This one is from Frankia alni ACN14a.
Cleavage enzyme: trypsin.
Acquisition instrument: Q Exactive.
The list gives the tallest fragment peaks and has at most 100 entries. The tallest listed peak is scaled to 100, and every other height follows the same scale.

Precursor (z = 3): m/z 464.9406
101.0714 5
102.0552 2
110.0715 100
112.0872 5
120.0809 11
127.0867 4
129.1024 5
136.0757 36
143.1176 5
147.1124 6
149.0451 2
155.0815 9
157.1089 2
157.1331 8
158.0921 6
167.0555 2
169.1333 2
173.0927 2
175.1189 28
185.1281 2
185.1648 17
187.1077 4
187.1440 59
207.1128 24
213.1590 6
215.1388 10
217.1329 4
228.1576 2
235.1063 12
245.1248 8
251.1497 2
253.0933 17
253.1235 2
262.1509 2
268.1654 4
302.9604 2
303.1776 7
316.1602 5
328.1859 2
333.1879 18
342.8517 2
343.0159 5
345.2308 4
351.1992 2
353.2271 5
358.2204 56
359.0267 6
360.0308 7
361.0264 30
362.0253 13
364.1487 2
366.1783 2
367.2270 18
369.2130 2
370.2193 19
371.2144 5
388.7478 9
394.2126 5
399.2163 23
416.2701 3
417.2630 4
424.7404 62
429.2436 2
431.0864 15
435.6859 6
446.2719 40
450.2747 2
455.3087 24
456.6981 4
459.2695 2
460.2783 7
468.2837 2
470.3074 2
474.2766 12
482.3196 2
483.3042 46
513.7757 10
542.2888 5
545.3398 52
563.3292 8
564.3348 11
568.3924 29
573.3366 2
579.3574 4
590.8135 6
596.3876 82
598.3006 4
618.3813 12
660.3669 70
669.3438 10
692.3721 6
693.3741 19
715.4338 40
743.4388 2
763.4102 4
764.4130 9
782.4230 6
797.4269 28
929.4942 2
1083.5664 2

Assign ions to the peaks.
y1 175.1189, y2 262.1509, y3 333.1879, y4 446.2719, y5 545.3398, y6 660.3669, y7 797.4269, y7^2 399.2163, b3 370.2193, b4 483.3042, b5 596.3876, b6^2 367.2270, b7^2 424.7404, b8^2 474.2766, y1-18 157.1089, y1-17 158.0921, y2-17 245.1248, y3-17 316.1602, y4-17 429.2436, b2-17^2 120.0809, b5-17 579.3574, b6-18 715.4338, b6-18^2 358.2204, a4 455.3087, a5 568.3924, p-17^3 459.2695, int(LA-28) 157.1331, int(LA) 185.1281, int(VL-28) 185.1648, int(VL) 213.1590, int(LH) 251.1497, int(HD) 253.0933, int(DVL) 328.1859, int(LHD) 366.1783, Imm-H 110.0715, Imm-R-17 112.0872

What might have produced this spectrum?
{"RVNILHDVLASR": 0.99}
Looks chimeric with: YAEFLAGR, charge 2, m/z 463.74; its peaks: b2 235.1063, y3 303.1776, b3 364.1487, y5 563.3292, y6 692.3721, y7 763.4102